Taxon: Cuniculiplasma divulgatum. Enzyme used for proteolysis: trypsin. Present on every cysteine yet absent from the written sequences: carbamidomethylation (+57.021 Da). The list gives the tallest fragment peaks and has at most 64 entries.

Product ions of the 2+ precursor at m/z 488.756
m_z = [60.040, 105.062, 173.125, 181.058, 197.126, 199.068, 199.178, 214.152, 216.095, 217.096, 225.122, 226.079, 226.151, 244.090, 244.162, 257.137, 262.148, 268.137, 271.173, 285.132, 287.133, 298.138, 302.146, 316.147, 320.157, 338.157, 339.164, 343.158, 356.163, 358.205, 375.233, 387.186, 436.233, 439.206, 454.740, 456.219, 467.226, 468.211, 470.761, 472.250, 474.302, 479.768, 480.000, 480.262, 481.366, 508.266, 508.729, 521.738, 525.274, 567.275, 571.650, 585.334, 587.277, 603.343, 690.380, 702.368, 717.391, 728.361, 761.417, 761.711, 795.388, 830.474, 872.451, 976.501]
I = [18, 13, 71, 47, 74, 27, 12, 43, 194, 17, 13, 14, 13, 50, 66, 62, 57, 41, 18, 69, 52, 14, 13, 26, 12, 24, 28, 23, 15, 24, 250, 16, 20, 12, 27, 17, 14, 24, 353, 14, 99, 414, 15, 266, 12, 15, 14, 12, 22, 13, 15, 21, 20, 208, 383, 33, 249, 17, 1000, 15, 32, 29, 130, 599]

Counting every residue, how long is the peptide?
Its length is 9 residues.

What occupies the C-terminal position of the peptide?
That is arginine (R).

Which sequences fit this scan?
{"SQASLDSIR": "confident, 99%"}

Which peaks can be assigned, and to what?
{"199.068": "b2-NH3+", "216.095": "b2+", "271.173": "y2-NH3+", "287.133": "b3+", "298.138": "int. SLD-H2O", "316.147": "int. SLD", "356.163": "b4-H2O+", "358.205": "y3-NH3+", "375.233": "y3+", "387.186": "int. ASLD", "436.233": "y8-H2O++", "472.250": "y4-H2O+", "585.334": "y5-H2O+", "603.343": "y5+", "690.380": "y6+", "761.417": "y7+", "872.451": "y8-NH3+", "976.501": "p+"}

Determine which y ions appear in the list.
y3, y5, y6 and y7.

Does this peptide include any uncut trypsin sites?
None.

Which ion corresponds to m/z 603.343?
That peak, m/z 603.343, is y5+: the last 5 residues (LDSIR), charge 1+.

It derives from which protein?
Small ribosomal subunit protein uS4 (rps4, A0A1N5VU80), residues 44 to 52.